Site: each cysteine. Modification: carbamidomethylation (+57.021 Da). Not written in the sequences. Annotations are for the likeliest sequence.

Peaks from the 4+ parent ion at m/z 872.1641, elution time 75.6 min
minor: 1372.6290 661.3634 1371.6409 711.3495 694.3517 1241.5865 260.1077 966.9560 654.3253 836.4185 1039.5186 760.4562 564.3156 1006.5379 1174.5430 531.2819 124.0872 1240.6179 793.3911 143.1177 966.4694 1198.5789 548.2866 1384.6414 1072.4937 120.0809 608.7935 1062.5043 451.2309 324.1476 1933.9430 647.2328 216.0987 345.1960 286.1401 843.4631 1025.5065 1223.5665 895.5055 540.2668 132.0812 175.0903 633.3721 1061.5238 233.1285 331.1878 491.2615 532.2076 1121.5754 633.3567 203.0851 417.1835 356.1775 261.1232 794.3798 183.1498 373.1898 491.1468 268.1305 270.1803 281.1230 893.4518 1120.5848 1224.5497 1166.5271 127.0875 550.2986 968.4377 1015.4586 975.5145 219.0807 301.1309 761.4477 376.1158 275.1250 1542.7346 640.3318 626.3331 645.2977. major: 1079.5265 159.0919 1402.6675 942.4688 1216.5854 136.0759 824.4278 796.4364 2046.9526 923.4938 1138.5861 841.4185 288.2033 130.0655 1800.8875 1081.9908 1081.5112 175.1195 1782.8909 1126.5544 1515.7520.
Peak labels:
ion	m/z
y8	1079.5265
W immonium	159.0919
y10	1402.6675
y7	942.4688
y9	1216.5854
Y immonium	136.0759
y15	2046.9526
b8	923.4938
b10	1138.5861
y6	841.4185
y2	288.2033
y13	1800.8875
y1	175.1195
y13-H2O	1782.8909
y11	1515.7520
b12-H2O++	711.3495
y5	694.3517
b11-NH3++	654.3253
y12++	836.4185
b9-H2O	1006.5379
y17++	1174.5430
y4	531.2819
y14++	966.4694
y9-H2O	1198.5789
y10-H2O	1384.6414
y16-H2O++	1072.4937
F immonium	120.0809
y9++	608.7935
y8-NH3	1062.5043
internal WH	324.1476
internal TN	216.0987
internal EK(fo)	286.1401
a8	895.5055
y8++	540.2668
y8-H2O	1061.5238
a2	233.1285
internal DMEK(fo)	532.2076
b10-NH3	1121.5754
internal MEK(fo)	417.1835
b2	261.1232
internal DDME	491.1468
internal EK(fo)-H2O	268.1305
internal K(fo)I	270.1803
b10-H2O	1120.5848
y15-NH3++	1015.4586
internal NW	301.1309
internal DME	376.1158
internal HH	275.1250
Candidate: YPIEHGIITNWDDMEK(fo)IWHHTFYNELR, 0.90
Error: -0.7 ppm | Intensity explained: 64% | Bonds covered: 17 of 26

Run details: Sample: Homo sapiens. Sample details: material: laser-microdissected glomeruli (FFPE kidney biopsy). For digestion, trypsin was used.